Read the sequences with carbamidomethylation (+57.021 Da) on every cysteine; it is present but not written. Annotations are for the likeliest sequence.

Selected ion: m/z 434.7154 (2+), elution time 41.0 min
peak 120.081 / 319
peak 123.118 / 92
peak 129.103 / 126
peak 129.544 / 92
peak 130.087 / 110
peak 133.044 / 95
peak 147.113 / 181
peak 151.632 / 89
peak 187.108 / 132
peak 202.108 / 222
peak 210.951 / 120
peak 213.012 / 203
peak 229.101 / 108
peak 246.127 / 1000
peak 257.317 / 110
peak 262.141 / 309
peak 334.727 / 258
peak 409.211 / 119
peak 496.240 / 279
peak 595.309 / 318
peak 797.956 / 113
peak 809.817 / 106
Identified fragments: 147.113 -> y1 | 262.141 -> y2 | 409.211 -> y3 | 496.240 -> y4 | 595.309 -> y5 | 129.103 -> y1-H2O | 130.087 -> y1-NH3 | 133.044 -> a1 | 246.127 -> a2 | 187.108 -> internal VS | 120.081 -> immonium F
Top candidate: CIVSFDK
Estimated probability: 98%
Modifications: only the fixed ones | Chemical formula: C38H61N9O12S | Error: +0.2 ppm | Bond coverage: 5 of 6 | Order not shown by the fragments: C1-I2

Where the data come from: The enzyme used for digestion was trypsin. The measurements were made on Q Exactive HF.